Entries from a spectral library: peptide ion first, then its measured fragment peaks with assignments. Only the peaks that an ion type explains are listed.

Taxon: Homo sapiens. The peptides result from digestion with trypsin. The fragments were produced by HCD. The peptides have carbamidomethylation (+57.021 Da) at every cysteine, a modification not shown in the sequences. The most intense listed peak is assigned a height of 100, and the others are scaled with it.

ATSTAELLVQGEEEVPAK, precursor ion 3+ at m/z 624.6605
• 101.072; 14 "Imm-Q"
• 102.056; 8 "Imm-E"
• 129.103; 9 "y1-H2O"
• 130.087; 6 "y1-NH3"
• 145.097; 20 "a2"
• 147.113; 16 "y1"
• 155.082; 5 "b2-H2O"
• 169.098; 5 "internal PA"
• 173.092; 21 "b2"
• 187.072; 7 "internal GE"
• 199.181; 6 "internal LL-CO"
• 201.088; 4 "internal AE"
• 201.123; 7 "y2-NH3"
• 218.150; 8 "y2"
• 227.176; 6 "internal LL"
• 228.135; 14 "internal VQ"
• 241.082; 4 "internal EE-H2O"
• 242.114; 8 "b3-H2O"
• 259.093; 6 "internal EE"
• 297.192; 5 "y3-H2O"
• 314.171; 6 "internal AEL"
• 315.203; 100 "y3"
• 343.162; 5 "b4-H2O"
• 389.168; 5 "internal STAE"
• 414.272; 16 "y4"
• 445.156; 6 "internal GEEE"
• 484.739; 20 "y9-H2O²⁺"
• 493.745; 4 "y9²⁺"
• 561.250; 8 "b6"
• 656.328; 15 "b7-H2O"
• 674.336; 16 "b7"
• 769.413; 11 "b8-H2O"
• 787.420; 10 "b8"
• 801.400; 10 "y7"
• 858.422; 56 "y8"
• 968.475; 5 "y9-H2O"
• 969.455; 23 "y9-NH3"
• 986.480; 23 "y9"
• 1085.551; 13 "y10"
Confidence: 0.99

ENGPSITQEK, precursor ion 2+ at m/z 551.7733
• 102.056; 23 "a1"
• 129.103; 93 "y1-H2O"
• 130.087; 54 "y1-NH3"
• 147.113; 100 "y1"
• 226.082; 36 "b2-H2O"
• 258.144; 20 "y2-H2O"
• 276.156; 21 "y2"
• 401.718; 42 "y7²⁺"
• 505.263; 96 "y4"
• 542.763; 32 "p-H2O²⁺"
• 618.348; 36 "y5"
• 705.382; 37 "y6"
• 802.434; 28 "y7"
• 859.458; 40 "y8"
Confidence: 0.99

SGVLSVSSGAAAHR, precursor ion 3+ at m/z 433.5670
• 110.072; 34 "Imm-H"
• 117.067; 9 "a2"
• 145.061; 18 "b2"
• 175.119; 25 "y1"
• 244.130; 47 "b3"
• 312.180; 8 "y2"
• 335.176; 13 "y7²⁺"
• 378.691; 26 "y8²⁺"
• 383.216; 16 "y3"
• 428.227; 10 "y9²⁺"
• 454.253; 27 "y4"
• 463.235; 10 "y10-NH3²⁺"
• 471.741; 13 "y10²⁺"
• 525.292; 14 "y5"
• 528.285; 9 "y11²⁺"
• 582.312; 40 "y6"
• 669.346; 55 "y7"
• 756.376; 100 "y8"
• 855.448; 15 "y9"
• 942.482; 12 "y10"
Confidence: 0.99

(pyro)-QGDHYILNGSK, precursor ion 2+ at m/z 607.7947
• 101.071; 13 "Imm-Q"
• 110.072; 78 "Imm-H"
• 129.103; 100 "y1-H2O"
• 130.087; 53 "y1-NH3"
• 136.075; 18 "Imm-Y"
• 147.113; 94 "y1"
• 172.071; 11 "internal NG"
• 216.134; 11 "y2-H2O"
• 228.135; 12 "internal LN"
• 234.145; 44 "y2"
• 291.167; 40 "y3"
• 393.152; 65 "a4"
• 405.212; 30 "y4"
• 421.147; 89 "b4"
• 466.256; 32 "y8²⁺"
• 518.295; 47 "y5"
• 523.771; 11 "y9²⁺"
• 556.215; 48 "a5"
• 584.211; 89 "b5"
• 598.788; 58 "p-H2O²⁺"
• 631.383; 51 "y6"
• 697.292; 86 "b6"
• 794.440; 42 "y7"
• 810.385; 38 "b7"
• 924.408; 15 "b8"
• 981.428; 19 "b9"
• 1050.453; 11 "b10-H2O"
Confidence: 0.99